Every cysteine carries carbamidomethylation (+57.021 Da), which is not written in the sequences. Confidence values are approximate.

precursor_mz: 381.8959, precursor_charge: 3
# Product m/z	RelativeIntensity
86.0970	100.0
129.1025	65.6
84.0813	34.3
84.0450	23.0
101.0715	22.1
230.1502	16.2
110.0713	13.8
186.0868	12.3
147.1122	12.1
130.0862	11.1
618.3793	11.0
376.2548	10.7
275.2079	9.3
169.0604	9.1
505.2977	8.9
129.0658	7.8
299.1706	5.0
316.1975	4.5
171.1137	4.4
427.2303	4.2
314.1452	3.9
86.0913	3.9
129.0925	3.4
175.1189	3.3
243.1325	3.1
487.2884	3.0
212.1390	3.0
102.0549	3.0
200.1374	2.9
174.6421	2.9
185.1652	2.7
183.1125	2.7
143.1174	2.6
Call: LGQQVLETKK
Reliability: confident, 99%
Elemental formula: C50H90N14O16
Calculated mass: 1142.6659 Da
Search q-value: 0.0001
Residues the ladder does not order: L1-G2
Assignments:
imm E-H2O 84.05
imm K-NH3 84.08
imm L/I 86.10
imm Q 101.07
imm E 102.05
y1-H2O 129.10
y1-NH3 130.09
a2 143.12
y1 147.11
b2 171.11
int(GQ) 186.09
int(TK-H2O) 212.14
int(TK) 230.15
int(LE) 243.13
y2 275.21
b3 299.17
int(GQQ) 314.15
y3 376.25
b4 427.23
y8++ 487.29
y4 505.30
y5 618.38

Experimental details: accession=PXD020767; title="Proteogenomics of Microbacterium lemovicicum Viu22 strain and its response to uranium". The sample analysed here came from Microbacterium sp. LEw-1055. Shotgun proteomics of the bacterium Microbacterium lemovicicum Viu22 exposed to 10 µM uranyl nitrate versus an untreated control, sampled at 30 min, 4 h and 24 h. Proteins were identified against a database derived from the strain's complete genome. Proteins separated by SDS-PAGE, bands sliced and digested with trypsin; peptides analysed by nanoLC-MS/MS on a Q Exactive HF with a 180-min gradient. Sample details: strain: Viu22. Proteolytic enzyme: trypsin. Spectrometer: Q Exactive HF.